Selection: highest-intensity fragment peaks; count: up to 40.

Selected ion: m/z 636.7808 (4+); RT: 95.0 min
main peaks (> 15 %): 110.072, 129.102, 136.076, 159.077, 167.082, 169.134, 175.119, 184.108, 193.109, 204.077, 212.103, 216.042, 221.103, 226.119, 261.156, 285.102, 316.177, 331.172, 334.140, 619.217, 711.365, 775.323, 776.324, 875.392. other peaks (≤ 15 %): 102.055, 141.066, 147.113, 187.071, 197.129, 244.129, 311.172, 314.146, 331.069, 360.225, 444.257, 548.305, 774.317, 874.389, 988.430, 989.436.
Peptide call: HM(ox)LGEDDY(ph)TRPPEPVYSTVNK, probability 0.80
Precursor neutral mass: 2543.094 Da
Fragment matches: imm. E at 102.055 | imm. H at 110.072 | y1-H2O at 129.102 | imm. Y at 136.076 | y1 at 147.113 | imm. Y(ph) at 216.042 | b2-CH4SO at 221.103 | y2-NH3 at 244.129 | y2 at 261.156 | b2 at 285.102 | y3 at 360.225 | y5 at 548.305 | y6 at 711.365

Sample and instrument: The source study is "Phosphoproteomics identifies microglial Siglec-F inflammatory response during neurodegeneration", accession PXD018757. The biological source of the sample is Mus musculus. Recorded for this sample: method: TMT labelled, phosphopeptide enrichment, LC-MS/MS; extract: phosphotyrosine enrichment. Digestion enzyme: trypsin. Fragmented using HCD.